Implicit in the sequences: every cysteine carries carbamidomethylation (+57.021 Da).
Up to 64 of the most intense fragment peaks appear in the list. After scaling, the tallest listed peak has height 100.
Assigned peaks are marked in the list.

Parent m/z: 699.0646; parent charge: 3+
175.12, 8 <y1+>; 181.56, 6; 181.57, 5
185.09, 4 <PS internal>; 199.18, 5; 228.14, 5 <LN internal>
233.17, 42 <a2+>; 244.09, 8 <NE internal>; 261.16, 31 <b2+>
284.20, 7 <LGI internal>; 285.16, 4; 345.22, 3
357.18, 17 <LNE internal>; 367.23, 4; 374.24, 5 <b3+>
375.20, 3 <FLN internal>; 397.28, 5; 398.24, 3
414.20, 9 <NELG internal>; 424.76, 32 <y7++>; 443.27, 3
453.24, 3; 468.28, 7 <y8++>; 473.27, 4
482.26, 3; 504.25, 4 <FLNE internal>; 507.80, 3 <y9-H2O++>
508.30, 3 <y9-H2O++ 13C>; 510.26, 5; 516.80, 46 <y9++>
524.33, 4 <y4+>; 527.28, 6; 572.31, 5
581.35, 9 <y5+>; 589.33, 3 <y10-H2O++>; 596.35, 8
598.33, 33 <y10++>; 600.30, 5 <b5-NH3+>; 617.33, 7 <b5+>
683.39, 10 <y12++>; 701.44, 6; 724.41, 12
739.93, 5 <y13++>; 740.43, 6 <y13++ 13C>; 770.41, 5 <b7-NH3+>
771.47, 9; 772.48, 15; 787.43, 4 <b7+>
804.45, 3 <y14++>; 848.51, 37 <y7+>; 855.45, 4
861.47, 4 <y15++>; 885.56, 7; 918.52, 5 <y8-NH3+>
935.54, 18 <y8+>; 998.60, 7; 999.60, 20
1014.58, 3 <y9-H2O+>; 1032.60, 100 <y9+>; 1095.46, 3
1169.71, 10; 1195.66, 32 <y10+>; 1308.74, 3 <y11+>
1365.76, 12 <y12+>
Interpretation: LFLNELGIYPSPK[Acetyl]GHVIR
Reliability: almost certain, 99%
PTMs: acetylation on K13 | Elemental formula: C99H155N25O25 | Calculated monoisotopic mass: 2094.1626 Da | Matched intensity: 77% | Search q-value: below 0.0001 | Source protein: Dolichyl-diphosphooligosaccharide--protein glycosyltransferase subunit WBP1 (WBP1, P33767) | Species: Saccharomyces cerevisiae | Observed mass: 2094.172 Da | Order not fixed by the main ion series: L1-F2, P12-K13, H15-I17
Probable co-eluting peptide: M[Oxidation]TGNHLYDFFMGAPLNPR [z=3] - 596.35: y5+ | 724.41: y7+ | 855.45: y8+ | 1095.46: b9+

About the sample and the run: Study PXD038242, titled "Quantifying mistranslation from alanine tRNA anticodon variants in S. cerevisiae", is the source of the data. The biological material was derived from Saccharomyces cerevisiae. The study measures how much alanine is wrongly incorporated into yeast proteins when cells express one of 57 alanine tRNAs with altered anticodons. Each strain carries a single-copy plasmid with one tRNA variant under doxycycline induction, and the proteome is analysed by LC-MS/MS to detect substitutions of the codon-specified amino acid by alanine. Sample details: material: cells; medium: medium lacking leucine and uracil. The digestion used trypsin. Fragmentation: HCD; instrument: Orbitrap Eclipse.